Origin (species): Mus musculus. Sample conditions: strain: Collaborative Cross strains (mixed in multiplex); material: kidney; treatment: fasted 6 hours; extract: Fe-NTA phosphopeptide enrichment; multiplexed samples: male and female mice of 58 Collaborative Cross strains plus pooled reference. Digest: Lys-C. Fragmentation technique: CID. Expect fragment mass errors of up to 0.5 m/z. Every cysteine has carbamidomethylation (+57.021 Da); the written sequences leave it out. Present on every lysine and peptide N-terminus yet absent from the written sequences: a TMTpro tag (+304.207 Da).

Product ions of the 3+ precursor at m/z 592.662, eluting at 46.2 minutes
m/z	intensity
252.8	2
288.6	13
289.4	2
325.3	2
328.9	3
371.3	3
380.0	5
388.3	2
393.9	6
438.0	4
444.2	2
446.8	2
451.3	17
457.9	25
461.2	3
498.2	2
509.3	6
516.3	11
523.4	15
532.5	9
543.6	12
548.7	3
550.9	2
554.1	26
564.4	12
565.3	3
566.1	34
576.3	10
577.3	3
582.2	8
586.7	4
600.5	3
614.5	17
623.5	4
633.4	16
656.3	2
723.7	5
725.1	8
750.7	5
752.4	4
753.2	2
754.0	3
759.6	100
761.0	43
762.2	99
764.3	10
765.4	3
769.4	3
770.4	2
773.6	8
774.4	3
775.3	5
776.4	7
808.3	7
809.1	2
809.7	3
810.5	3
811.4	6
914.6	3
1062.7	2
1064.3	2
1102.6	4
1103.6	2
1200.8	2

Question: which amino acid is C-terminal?
Lysine (K)

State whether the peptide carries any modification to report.
Yes. The peptide carries the following: phosphorylation on S7.

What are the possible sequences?
RDPIQMS(+79.97)LK (confidence 99%)

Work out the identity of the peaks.
y1 +K 451.3
y2 +L 564.4
y7 1200.8
b1 +R 461.2
b2 +D 576.3
b2^2 288.6
b4^2 +PI 393.9
b5 +Q 914.6
b5^2 457.9
b6^2 +M 523.4
y3-H3PO4 633.4
y4-H3PO4 764.3
y5-H3PO4^2 446.8
y7-H3PO4 1102.6
b8-H3PO4^2 614.5
y6-H2O^2 or y6-NH3^2 543.6
y2 isotope 565.3
b2 isotope 577.3
y4-H3PO4 isotope 765.4